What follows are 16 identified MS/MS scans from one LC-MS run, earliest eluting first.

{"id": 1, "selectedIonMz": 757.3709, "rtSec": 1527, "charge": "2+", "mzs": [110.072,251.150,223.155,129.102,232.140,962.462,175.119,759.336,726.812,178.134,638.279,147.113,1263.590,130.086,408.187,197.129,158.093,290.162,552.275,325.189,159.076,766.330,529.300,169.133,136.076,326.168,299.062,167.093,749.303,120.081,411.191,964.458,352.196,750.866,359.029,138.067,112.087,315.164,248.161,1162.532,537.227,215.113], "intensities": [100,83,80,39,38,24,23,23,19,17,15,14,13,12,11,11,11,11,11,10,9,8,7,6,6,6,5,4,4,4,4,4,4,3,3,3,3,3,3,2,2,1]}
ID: HLTAEPVQTEC(cam)TK
Probability correct: 99%
Modified residues: carbamidomethylation on C11 | Bonds covered: 9 of 12
Marked peaks: 110.072 -> H immonium; 251.150 -> b(2); 223.155 -> a(2); 129.102 -> y(1)-H2O; 962.462 -> y(8); 638.279 -> y(5); 147.113 -> y(1); 1263.590 -> y(11); 130.086 -> y(1)-NH3; 408.187 -> y(3); 197.129 -> int. PV; 552.275 -> b(5); 766.330 -> y(6); 169.133 -> int. PV-CO; 326.168 -> int. EPV; 749.303 -> y(6)-NH3; 352.196 -> b(3); 248.161 -> y(2); 1162.532 -> y(10); 537.227 -> y(4)

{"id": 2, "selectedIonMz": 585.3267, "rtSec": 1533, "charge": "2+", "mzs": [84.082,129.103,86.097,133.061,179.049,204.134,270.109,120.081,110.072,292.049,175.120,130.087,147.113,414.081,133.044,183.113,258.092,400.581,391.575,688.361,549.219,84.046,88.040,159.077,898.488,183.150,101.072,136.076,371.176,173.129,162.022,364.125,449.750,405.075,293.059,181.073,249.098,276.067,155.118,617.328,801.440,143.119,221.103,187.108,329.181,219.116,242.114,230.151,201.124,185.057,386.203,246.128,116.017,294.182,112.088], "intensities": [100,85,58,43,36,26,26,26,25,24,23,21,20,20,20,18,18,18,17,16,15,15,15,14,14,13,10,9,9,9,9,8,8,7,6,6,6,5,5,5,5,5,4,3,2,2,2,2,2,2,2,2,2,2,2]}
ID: VTAPLAGC(cam)KPR
Probability correct: 99%
Modified residues: carbamidomethylation on C8 | Bonds covered: 6 of 10
Marked peaks: 84.082 -> K-NH3 immonium; 86.097 -> L/I immonium; 175.120 -> y(1); 133.044 -> C(cam) immonium; 183.113 -> b(2)-H2O; 688.361 -> y(6); 898.488 -> b(9); 173.129 -> a(2); 449.750 -> b(9)²⁺; 617.328 -> y(5); 801.440 -> y(7); 201.124 -> b(2); 112.088 -> R-NH3 immonium

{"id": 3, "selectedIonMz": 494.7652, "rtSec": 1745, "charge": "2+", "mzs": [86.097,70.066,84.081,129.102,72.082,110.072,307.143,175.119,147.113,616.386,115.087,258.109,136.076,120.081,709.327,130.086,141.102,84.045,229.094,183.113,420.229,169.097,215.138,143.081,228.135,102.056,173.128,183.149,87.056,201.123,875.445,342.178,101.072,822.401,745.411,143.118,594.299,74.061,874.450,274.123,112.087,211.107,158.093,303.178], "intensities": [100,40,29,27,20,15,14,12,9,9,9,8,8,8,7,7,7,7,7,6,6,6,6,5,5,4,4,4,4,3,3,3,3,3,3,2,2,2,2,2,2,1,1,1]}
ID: LNNNIIC(cam)K
Probability correct: 99%
Modified residues: carbamidomethylation on C7 | Bonds covered: 6 of 7
Marked peaks: 86.097 -> L/I immonium; 84.081 -> K-NH3 immonium; 129.102 -> y(1)-H2O; 307.143 -> y(2); 147.113 -> y(1); 130.086 -> y(1)-NH3; 420.229 -> y(3); 228.135 -> b(2); 87.056 -> N immonium; 875.445 -> y(7); 342.178 -> b(3); 211.107 -> b(2)-NH3

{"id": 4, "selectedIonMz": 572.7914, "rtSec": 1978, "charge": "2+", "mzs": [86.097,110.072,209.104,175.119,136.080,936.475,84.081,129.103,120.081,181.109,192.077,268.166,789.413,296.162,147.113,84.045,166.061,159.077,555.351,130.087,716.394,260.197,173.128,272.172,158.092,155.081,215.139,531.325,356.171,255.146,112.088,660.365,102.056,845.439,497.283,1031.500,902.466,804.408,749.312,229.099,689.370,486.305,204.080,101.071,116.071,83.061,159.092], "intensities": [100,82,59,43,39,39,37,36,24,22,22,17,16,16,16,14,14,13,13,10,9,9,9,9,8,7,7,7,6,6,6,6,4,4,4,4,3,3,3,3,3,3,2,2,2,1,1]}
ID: AHFEEALTAR
Probability correct: 99%
Modified residues: none | Bonds covered: 5 of 9
Marked peaks: 86.097 -> L/I immonium; 110.072 -> H immonium; 209.104 -> b(2); 175.119 -> y(1); 936.475 -> y(8); 120.081 -> F immonium; 181.109 -> a(2); 789.413 -> y(7); 84.045 -> E-H2O immonium; 158.092 -> y(1)-NH3; 215.139 -> int. LT; 531.325 -> y(5); 356.171 -> b(3); 112.088 -> R-NH3 immonium; 660.365 -> y(6); 102.056 -> E immonium

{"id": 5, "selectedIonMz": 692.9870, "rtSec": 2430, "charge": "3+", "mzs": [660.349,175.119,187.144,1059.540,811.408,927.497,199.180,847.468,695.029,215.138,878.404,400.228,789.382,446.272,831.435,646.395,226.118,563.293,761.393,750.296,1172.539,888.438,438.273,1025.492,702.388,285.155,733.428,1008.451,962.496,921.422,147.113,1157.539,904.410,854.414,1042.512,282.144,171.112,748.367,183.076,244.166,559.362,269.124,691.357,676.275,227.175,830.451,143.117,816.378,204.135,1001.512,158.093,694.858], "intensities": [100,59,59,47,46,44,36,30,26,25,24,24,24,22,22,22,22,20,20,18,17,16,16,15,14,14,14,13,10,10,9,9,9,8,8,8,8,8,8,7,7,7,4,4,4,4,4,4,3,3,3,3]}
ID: GVQYKGDGYTSC(cam)TPYGPAR
Probability correct: 99%
Modified residues: carbamidomethylation on C12 | Bonds covered: 9 of 18
Marked peaks: 660.349 -> y(6); 175.119 -> y(1); 400.228 -> y(4); 226.118 -> int. GPA; 563.293 -> y(5); 761.393 -> y(7); 285.155 -> b(3); 1008.451 -> y(9); 921.422 -> y(8); 904.410 -> y(8)-NH3; 748.367 -> b(7); 158.093 -> y(1)-NH3

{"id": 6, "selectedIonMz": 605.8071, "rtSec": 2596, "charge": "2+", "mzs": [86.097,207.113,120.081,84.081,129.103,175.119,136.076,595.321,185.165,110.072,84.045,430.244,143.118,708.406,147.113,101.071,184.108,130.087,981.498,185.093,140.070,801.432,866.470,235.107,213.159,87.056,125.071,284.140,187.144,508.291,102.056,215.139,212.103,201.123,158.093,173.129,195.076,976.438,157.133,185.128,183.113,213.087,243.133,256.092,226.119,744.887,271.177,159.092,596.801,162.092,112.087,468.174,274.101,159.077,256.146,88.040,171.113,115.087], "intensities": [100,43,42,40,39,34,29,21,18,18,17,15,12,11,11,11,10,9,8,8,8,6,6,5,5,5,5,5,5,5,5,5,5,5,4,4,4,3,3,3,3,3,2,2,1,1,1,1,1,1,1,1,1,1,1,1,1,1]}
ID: QTDGTLSGYIR
Probability correct: 99%
Modified residues: none | Bonds covered: 6 of 10 | Source protein: Coatomer subunit beta-2 (At4g31490, Q9SV20) | Species: Arabidopsis thaliana
Marked peaks: 86.097 -> L/I immonium; 175.119 -> y(1); 136.076 -> Y immonium; 595.321 -> y(5); 84.045 -> Q-NH3 immonium; 708.406 -> y(6); 101.071 -> a(1); 981.498 -> y(9); 866.470 -> y(8); 508.291 -> y(4); 212.103 -> b(2)-H2O; 158.093 -> y(1)-NH3; 213.087 -> b(2)-NH3; 256.092 -> int. TDG-H2O; 271.177 -> y(2)-NH3; 596.801 -> p-H2O²⁺; 112.087 -> R-NH3 immonium; 274.101 -> int. TDG; 88.040 -> D immonium

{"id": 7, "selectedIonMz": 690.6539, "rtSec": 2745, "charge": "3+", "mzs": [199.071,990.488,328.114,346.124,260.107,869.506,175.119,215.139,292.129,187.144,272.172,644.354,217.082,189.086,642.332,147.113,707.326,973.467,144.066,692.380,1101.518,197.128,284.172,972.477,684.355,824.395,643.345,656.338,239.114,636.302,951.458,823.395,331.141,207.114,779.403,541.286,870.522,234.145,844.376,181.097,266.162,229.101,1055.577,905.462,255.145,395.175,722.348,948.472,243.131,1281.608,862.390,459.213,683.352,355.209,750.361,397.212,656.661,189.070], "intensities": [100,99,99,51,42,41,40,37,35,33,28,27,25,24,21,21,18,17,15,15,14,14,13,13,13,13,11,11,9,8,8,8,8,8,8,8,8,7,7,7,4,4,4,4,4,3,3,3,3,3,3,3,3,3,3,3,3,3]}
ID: DTEIAMGAYQPNHTWAHK
Probability correct: 99%
Modified residues: none | Bonds covered: 11 of 17
Marked peaks: 199.071 -> b(2)-H2O; 990.488 -> y(8); 328.114 -> b(3)-H2O; 346.124 -> b(3); 260.107 -> int. AMG; 292.129 -> int. YQ; 217.082 -> b(2); 189.086 -> a(2); 642.332 -> y(5); 147.113 -> y(1); 707.326 -> int. PNHTWA; 973.467 -> y(8)-NH3; 1101.518 -> y(9)-NH3; 284.172 -> y(2); 972.477 -> y(8)-H2O; 239.114 -> int. HT; 331.141 -> int. AMGA; 779.403 -> y(6); 541.286 -> y(4); 266.162 -> y(2)-H2O; 1281.608 -> y(10); 459.213 -> b(4); 355.209 -> y(3); 189.070 -> int. MG

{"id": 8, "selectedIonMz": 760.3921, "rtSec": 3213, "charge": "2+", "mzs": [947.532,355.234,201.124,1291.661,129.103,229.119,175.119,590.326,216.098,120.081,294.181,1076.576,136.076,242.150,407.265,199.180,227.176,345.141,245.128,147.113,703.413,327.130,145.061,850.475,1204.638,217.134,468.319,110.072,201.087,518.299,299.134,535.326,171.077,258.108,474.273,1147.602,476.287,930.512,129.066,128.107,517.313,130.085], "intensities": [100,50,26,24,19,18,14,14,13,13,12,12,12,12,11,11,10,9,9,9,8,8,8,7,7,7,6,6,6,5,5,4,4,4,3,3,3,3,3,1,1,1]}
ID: VESGAEPFINSTLR
Probability correct: 99%
Modified residues: none | Bonds covered: 10 of 13
Marked peaks: 947.532 -> y(8); 201.124 -> a(2); 1291.661 -> y(12); 229.119 -> b(2); 175.119 -> y(1); 590.326 -> y(5); 216.098 -> int. SGA; 120.081 -> F immonium; 1076.576 -> y(9); 345.141 -> int. ESGA; 245.128 -> int. PF; 703.413 -> y(6); 145.061 -> int. SG; 850.475 -> y(7); 1204.638 -> y(11); 217.134 -> int. PF-CO; 201.087 -> int. AE; 258.108 -> int. GAE; 474.273 -> y(8)²⁺; 1147.602 -> y(10); 476.287 -> y(4); 930.512 -> y(8)-NH3; 129.066 -> int. GA

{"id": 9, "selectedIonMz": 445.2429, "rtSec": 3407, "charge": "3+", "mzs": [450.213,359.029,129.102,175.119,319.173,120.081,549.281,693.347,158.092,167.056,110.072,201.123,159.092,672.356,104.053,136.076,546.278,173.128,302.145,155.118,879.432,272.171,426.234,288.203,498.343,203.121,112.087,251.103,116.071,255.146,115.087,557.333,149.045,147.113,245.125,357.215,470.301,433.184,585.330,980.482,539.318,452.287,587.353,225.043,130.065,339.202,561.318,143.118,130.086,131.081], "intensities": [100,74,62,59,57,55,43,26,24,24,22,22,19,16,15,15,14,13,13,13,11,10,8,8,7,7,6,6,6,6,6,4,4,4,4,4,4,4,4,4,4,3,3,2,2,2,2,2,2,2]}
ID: DLKLDSIVMGSR
Probability correct: 99%
Modified residues: none | Bonds covered: 8 of 11 | Source protein: (thale cress) hypothetical protein (AXX17_At3g48390, A0A384LEC5) | Species: Arabidopsis thaliana
Marked peaks: 450.213 -> y(4); 175.119 -> y(1); 319.173 -> y(3); 549.281 -> y(5); 158.092 -> y(1)-NH3; 201.123 -> a(2); 672.356 -> b(6); 104.053 -> M immonium; 302.145 -> y(3)-NH3; 112.087 -> R-NH3 immonium; 557.333 -> a(5); 245.125 -> y(2)-NH3; 357.215 -> b(3); 470.301 -> b(4); 433.184 -> y(4)-NH3; 585.330 -> b(5); 452.287 -> b(4)-H2O; 339.202 -> b(3)-H2O

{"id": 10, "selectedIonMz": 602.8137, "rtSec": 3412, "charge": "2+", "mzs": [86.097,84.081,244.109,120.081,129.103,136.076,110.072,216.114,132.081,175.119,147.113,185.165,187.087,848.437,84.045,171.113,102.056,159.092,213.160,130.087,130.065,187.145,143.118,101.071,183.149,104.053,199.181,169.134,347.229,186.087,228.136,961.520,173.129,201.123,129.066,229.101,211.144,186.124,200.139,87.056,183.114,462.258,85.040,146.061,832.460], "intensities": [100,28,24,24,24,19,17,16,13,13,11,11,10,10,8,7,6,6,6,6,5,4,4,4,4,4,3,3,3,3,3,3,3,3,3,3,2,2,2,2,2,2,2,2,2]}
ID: GWIGETVDSIK
Probability correct: 99%
Modified residues: none | Bonds covered: 5 of 10
Marked peaks: 86.097 -> L/I immonium; 84.081 -> K-NH3 immonium; 244.109 -> b(2); 129.103 -> y(1)-H2O; 216.114 -> a(2); 147.113 -> y(1); 848.437 -> y(8); 84.045 -> E-H2O immonium; 171.113 -> int. IG; 102.056 -> E immonium; 159.092 -> W immonium; 130.087 -> y(1)-NH3; 143.118 -> int. IG-CO; 347.229 -> y(3); 961.520 -> y(9); 173.129 -> int. TV-CO; 201.123 -> int. TV; 183.114 -> int. TV-H2O; 462.258 -> y(4)

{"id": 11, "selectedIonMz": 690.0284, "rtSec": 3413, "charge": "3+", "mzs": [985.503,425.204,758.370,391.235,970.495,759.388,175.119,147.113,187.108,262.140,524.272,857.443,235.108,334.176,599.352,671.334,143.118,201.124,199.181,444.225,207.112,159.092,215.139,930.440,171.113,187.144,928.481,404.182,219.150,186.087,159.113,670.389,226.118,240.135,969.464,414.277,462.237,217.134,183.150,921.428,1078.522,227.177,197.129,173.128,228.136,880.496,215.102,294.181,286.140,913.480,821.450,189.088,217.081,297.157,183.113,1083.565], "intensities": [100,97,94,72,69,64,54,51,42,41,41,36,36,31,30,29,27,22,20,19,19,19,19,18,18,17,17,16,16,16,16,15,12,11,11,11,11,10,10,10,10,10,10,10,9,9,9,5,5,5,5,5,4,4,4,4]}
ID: KVSVGQAQDGIGAVSFVYDK
Probability correct: 99%
Modified residues: none | Bonds covered: 14 of 19
Marked peaks: 985.503 -> y(9); 425.204 -> y(3); 758.370 -> y(6); 970.495 -> b(10); 147.113 -> y(1); 187.108 -> int. VS; 262.140 -> y(2); 524.272 -> y(4); 857.443 -> y(7); 235.108 -> int. SF; 334.176 -> int. VSF; 599.352 -> b(6); 671.334 -> y(5); 143.118 -> int. GI-CO; 207.112 -> int. SF-CO; 171.113 -> int. GI; 928.481 -> y(8); 186.087 -> int. GQ; 159.113 -> int. VS-CO; 670.389 -> b(7); 414.277 -> b(4); 228.136 -> int. GIG; 286.140 -> int. DGI; 913.480 -> b(9)

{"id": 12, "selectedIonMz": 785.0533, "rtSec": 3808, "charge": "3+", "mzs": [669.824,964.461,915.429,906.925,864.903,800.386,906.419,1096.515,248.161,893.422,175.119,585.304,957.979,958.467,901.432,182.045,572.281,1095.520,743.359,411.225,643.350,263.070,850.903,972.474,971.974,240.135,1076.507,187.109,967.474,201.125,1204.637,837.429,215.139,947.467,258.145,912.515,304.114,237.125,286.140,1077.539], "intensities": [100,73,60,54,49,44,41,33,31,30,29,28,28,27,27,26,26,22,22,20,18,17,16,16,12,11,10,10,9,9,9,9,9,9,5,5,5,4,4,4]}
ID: RLEADRFFTSDFNETIYTK
Probability correct: 90%
Modified residues: none | Bonds covered: 8 of 18
Marked peaks: 669.824 -> b(11)²⁺; 915.429 -> b(15)²⁺; 906.925 -> b(15)-NH3²⁺; 864.903 -> b(14)²⁺; 800.386 -> b(13)²⁺; 906.419 -> b(15)-H2O²⁺; 248.161 -> y(2); 585.304 -> b(5); 1095.520 -> b(18)-NH3²⁺; 743.359 -> b(12)²⁺; 411.225 -> y(3); 972.474 -> b(16)²⁺+i; 971.974 -> b(16)²⁺; 215.139 -> int. TI; 304.114 -> int. TSD

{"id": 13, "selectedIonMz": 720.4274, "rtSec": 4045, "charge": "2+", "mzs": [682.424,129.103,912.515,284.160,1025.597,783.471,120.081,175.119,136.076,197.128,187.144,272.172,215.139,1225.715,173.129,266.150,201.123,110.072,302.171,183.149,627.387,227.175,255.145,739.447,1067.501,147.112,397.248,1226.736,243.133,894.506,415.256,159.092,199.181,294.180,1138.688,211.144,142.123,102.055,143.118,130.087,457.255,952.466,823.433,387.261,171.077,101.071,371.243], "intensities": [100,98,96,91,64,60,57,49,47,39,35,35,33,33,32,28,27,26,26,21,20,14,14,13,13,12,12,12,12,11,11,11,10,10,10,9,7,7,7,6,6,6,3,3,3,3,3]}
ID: ITSLLETPLTVPR
Probability correct: 99%
Modified residues: none | Bonds covered: 9 of 12
Marked peaks: 682.424 -> y(6); 912.515 -> y(8); 284.160 -> b(3)-H2O; 1025.597 -> y(9); 783.471 -> y(7); 175.119 -> y(1); 197.128 -> b(2)-H2O; 187.144 -> a(2); 272.172 -> y(2); 215.139 -> b(2); 1225.715 -> y(11); 173.129 -> int. SL-CO; 201.123 -> int. SL; 302.171 -> b(3); 183.149 -> int. PL-CO; 227.175 -> int. LL; 255.145 -> y(2)-NH3; 397.248 -> b(4)-H2O; 243.133 -> int. LE; 894.506 -> y(8)-H2O; 415.256 -> b(4); 199.181 -> int. LL-CO; 1138.688 -> y(10); 211.144 -> int. PL; 102.055 -> E immonium; 387.261 -> a(4); 371.243 -> y(3)

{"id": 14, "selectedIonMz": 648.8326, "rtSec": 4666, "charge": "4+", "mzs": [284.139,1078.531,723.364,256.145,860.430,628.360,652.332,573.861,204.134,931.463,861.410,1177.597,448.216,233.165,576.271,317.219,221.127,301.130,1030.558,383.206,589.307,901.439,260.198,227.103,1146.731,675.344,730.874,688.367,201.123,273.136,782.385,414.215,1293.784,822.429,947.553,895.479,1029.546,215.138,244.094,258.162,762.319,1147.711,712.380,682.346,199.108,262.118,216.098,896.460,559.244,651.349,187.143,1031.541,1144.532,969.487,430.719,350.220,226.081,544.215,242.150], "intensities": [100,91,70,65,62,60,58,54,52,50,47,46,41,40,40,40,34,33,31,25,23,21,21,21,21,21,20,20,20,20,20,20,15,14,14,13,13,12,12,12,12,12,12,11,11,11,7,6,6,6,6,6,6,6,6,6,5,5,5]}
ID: VKNWITFNEPWVFAHAGYDLGK
Probability correct: 90%
Modified residues: none | Bonds covered: 10 of 21
Marked peaks: 1078.531 -> y(10); 723.364 -> y(7); 860.430 -> y(8); 652.332 -> y(6); 204.134 -> y(2); 931.463 -> y(9); 1177.597 -> y(11); 317.219 -> y(3); 383.206 -> int. PWV; 589.307 -> y(11)²⁺; 730.874 -> y(13)²⁺; 414.215 -> int. NWI; 822.429 -> b(13)-H2O²⁺; 682.346 -> y(12)²⁺; 430.719 -> y(8)²⁺

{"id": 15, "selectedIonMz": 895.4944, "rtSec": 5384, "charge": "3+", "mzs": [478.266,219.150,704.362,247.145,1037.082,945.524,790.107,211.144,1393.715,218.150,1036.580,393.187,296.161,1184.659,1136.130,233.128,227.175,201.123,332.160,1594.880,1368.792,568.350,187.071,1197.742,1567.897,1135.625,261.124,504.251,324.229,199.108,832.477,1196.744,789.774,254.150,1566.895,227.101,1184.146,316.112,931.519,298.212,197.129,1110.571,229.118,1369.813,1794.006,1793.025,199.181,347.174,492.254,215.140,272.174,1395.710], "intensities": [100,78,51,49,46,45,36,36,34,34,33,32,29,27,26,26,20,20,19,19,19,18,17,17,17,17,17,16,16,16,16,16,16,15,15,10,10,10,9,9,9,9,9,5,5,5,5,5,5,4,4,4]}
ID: FVAPPTPLILQLREELYPEPYAK
Probability correct: 90%
Modified residues: none | Bonds covered: 8 of 22
Marked peaks: 478.266 -> y(4); 219.150 -> a(2); 704.362 -> y(6); 247.145 -> b(2); 1037.082 -> y(17)²⁺+i; 790.107 -> y(20)³⁺+i; 218.150 -> y(2); 1036.580 -> y(17)²⁺; 296.161 -> int. PPT; 1136.130 -> y(19)²⁺+i; 201.123 -> y(2)-NH3; 332.160 -> int. PYA; 1135.625 -> y(19)²⁺; 324.229 -> int. PLI; 789.774 -> y(20)³⁺; 1184.146 -> y(20)²⁺; 931.519 -> y(15)²⁺

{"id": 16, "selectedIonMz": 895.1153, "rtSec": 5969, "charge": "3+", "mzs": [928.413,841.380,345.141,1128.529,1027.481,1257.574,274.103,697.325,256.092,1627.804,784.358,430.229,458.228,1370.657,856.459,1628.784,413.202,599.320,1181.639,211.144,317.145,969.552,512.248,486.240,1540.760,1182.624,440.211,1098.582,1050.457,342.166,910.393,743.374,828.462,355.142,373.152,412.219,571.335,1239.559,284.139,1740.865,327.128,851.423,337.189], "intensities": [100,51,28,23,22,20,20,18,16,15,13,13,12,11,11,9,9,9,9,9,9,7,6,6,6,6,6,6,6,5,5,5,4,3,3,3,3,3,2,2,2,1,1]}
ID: GTDALPGMSLLSGLLETVSGSGQSYSR
Probability correct: 99%
Modified residues: none | Bonds covered: 15 of 26
Marked peaks: 928.413 -> y(9); 841.380 -> y(8); 345.141 -> b(4); 1128.529 -> y(11); 1027.481 -> y(10); 1257.574 -> y(12); 274.103 -> b(3); 697.325 -> y(6); 256.092 -> b(3)-H2O; 1627.804 -> y(16); 784.358 -> y(7); 430.229 -> a(5); 458.228 -> b(5); 1370.657 -> y(13); 599.320 -> int. PGMSLL; 211.144 -> int. LP; 317.145 -> a(4); 512.248 -> y(4); 486.240 -> int. PGMSL; 1540.760 -> y(15); 440.211 -> b(5)-H2O; 373.152 -> int. PGMS; 1239.559 -> y(12)-H2O; 1740.865 -> y(17); 327.128 -> b(4)-H2O

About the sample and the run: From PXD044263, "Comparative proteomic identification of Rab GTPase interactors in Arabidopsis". The sample material stems from Arabidopsis thaliana. The sample: strain: Col-0; material: roots; treatment: naphthyl acetic acid; dose: 5 µM; time: 3 days after treatment (17 days growth); medium: 0.3x Murashige and Skoog, 1% sucrose, liquid; extract: anti-GFP co-immunoprecipitation of crosslinked microsomes. Peptides were generated by digestion with trypsin. Mass spectrometer: Q Exactive.